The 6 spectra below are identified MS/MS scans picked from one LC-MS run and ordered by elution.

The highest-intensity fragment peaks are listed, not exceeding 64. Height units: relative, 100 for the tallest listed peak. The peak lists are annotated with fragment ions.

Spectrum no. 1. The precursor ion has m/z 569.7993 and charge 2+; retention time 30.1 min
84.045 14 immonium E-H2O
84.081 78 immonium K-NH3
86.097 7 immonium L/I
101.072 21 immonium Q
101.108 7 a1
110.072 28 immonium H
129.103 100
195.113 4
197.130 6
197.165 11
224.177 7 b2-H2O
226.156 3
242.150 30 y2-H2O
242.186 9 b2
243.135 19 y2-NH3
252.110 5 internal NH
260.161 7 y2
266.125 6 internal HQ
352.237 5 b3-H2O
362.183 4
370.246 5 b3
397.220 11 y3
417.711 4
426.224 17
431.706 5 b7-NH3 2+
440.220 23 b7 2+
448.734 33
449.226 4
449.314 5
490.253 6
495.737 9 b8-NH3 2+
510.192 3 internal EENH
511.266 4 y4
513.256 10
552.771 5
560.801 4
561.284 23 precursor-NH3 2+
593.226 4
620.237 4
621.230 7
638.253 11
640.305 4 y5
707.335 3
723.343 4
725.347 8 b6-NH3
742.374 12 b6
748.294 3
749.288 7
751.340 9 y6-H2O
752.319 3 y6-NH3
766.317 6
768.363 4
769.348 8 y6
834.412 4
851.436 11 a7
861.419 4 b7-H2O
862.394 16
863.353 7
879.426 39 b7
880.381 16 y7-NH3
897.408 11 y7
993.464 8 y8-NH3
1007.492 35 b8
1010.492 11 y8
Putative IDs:
* KLQEENHQL	99%

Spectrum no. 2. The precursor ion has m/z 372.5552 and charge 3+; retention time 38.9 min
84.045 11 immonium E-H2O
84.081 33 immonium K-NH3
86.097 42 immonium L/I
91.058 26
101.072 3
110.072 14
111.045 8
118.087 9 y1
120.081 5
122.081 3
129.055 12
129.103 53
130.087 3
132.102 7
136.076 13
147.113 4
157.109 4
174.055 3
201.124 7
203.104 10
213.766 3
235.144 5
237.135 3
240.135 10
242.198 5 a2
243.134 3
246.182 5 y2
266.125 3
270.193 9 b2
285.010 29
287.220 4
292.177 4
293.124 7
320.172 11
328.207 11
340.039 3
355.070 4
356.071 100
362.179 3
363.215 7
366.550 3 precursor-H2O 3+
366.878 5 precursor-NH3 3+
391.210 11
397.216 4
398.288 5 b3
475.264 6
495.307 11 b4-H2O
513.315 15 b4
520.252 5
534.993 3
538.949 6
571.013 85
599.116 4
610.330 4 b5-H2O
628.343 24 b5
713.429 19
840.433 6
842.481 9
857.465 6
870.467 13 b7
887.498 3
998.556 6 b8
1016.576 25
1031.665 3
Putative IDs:
* RLKDDLEKV	99%

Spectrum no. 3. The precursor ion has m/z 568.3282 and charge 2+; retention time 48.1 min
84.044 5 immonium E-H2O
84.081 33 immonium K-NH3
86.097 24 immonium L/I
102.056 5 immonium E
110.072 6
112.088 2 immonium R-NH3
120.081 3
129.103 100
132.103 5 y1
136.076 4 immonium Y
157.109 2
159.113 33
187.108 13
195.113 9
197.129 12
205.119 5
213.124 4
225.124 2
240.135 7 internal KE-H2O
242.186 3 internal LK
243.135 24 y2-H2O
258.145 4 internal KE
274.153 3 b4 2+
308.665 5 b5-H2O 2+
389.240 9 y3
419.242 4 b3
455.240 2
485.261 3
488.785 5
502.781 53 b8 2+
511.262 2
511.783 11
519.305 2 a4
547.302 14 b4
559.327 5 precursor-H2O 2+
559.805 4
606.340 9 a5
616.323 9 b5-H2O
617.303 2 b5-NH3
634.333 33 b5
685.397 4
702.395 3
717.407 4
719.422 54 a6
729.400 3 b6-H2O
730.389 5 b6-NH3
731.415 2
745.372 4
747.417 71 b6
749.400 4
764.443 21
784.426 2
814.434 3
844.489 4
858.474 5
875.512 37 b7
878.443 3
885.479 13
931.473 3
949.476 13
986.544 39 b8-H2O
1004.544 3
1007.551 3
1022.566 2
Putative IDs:
* RYVQSLKEI	99%

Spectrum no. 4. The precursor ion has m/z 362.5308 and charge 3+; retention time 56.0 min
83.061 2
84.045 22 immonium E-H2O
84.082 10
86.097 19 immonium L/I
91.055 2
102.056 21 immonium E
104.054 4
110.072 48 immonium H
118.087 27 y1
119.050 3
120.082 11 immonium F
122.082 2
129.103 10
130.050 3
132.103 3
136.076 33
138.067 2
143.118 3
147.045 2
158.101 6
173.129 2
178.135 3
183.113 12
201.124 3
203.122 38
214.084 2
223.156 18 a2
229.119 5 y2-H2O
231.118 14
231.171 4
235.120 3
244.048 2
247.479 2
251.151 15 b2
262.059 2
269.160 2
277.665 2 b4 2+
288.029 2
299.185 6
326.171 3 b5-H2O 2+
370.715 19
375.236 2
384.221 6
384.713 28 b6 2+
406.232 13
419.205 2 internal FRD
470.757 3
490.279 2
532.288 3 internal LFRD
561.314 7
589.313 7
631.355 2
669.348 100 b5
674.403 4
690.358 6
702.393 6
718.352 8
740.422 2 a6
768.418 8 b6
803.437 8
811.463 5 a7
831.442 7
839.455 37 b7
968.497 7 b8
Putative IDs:
* HLFRDVAEV	99%

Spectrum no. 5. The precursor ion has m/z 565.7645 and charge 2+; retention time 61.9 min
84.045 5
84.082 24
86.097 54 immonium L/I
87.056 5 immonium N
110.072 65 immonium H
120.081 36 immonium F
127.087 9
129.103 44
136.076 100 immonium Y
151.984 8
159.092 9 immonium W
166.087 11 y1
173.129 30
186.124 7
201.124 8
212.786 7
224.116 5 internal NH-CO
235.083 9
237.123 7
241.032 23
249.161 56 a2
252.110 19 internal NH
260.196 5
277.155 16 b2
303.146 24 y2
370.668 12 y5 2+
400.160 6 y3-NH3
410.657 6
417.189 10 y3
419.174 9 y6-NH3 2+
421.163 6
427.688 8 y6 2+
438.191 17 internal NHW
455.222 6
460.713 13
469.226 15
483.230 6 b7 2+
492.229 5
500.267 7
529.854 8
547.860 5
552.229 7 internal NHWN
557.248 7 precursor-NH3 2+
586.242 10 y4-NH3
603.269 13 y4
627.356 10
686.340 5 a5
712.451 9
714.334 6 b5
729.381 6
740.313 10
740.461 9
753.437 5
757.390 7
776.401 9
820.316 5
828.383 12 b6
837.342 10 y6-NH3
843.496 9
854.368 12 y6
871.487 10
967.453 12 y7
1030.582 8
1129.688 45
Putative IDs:
* YLNHWNHF	99%

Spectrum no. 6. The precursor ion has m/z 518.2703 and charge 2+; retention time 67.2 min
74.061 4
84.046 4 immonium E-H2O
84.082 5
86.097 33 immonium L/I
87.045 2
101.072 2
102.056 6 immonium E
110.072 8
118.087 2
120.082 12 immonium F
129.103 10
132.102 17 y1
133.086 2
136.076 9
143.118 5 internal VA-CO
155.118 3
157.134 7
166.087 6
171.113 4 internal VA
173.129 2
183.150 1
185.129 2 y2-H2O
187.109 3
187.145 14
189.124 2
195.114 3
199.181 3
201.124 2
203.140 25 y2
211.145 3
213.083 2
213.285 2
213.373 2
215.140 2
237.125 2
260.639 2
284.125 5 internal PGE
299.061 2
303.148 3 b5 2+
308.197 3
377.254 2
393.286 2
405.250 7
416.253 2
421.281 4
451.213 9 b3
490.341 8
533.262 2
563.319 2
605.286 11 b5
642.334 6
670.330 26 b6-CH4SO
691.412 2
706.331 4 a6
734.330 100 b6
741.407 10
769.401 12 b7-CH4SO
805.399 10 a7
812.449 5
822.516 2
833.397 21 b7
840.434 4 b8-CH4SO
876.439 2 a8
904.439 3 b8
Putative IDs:
* RM[Oxidation]FPGEVAL	98%

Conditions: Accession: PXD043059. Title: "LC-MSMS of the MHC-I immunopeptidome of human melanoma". This sample is of Homo sapiens origin. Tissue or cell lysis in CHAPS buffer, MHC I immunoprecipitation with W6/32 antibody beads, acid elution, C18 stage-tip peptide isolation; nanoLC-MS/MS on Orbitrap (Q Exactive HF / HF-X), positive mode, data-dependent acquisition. Sample conditions: extract: MHC class I immunoprecipitated peptides. The workflow contained no protease digestion step.